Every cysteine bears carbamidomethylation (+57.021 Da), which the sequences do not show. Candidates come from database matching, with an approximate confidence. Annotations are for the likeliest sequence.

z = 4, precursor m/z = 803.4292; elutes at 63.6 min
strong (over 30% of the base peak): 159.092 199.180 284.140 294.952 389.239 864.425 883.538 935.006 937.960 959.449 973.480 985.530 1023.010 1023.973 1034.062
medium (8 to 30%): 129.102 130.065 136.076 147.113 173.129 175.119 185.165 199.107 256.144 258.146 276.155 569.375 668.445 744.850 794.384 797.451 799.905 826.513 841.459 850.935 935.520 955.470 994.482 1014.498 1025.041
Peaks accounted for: 147.113 y1 +K | 276.155 y2 +E | 389.239 y3 +L | 799.905 y13^2 | 864.425 y14^2 +E | 937.960 y15^2 +F | 973.480 y16^2 +A | 1023.010 y17^2 +V | 569.375 b5 | 668.445 b6 +V | 826.513 b8 +SA | 883.538 b9 +G | 129.102 y1-H2O | 258.146 y2-H2O | 1014.498 y17-NH3^2 | 256.144 int PW-CO | 284.140 int PW | 159.092 immonium W
Ranked matches:
#1 VRSIIVSAGPWVAFEQSNFRGEMFILEK | 0.90
PTMs: none
Monoisotopic mass: 3209.6696 Da
Matched intensity: 50%
Bonds covered: 12 of 27
Protein's organism: Homo sapiens
Precursor neutral mass: 3209.688 Da

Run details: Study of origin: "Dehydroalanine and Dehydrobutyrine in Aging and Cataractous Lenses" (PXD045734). Taxonomy: Homo sapiens. Lens regions homogenized and split into water-soluble, urea-soluble and urea-insoluble fractions; reduced, alkylated, trypsin-digested, STAGE-tip cleaned; nanoLC C18 90-min gradient, Q Exactive Plus, data-dependent HCD MS/MS. Experimental condition: material: lens fiber cells; extract: urea-soluble fraction; lens region: inner nucleus. The protease here was trypsin. Peptide fragmentation: HCD.